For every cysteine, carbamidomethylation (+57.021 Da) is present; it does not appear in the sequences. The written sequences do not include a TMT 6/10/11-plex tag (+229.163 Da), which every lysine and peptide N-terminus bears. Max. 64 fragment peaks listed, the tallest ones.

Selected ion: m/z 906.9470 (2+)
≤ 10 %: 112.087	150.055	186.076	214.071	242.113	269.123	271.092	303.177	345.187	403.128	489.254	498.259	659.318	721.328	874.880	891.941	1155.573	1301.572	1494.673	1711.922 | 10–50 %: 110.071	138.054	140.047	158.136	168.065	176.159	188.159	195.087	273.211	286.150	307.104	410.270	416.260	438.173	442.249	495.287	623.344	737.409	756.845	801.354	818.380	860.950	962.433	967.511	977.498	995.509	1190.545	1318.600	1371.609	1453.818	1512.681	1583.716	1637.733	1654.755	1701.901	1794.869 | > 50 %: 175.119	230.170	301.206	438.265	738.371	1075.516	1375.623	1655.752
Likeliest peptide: unidentified
Observed mass: 1811.879 Da

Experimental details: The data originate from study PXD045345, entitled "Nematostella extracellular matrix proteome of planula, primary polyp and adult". Taxonomy: Nematostella vectensis. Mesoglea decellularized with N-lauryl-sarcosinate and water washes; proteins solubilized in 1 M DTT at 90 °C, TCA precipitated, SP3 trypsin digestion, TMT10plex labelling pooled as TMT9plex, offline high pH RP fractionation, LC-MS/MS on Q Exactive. Sample conditions: material: decellularized mesoglea (extracellular matrix). Protease for the digest: trypsin. What were the spectra measured on? Q Exactive.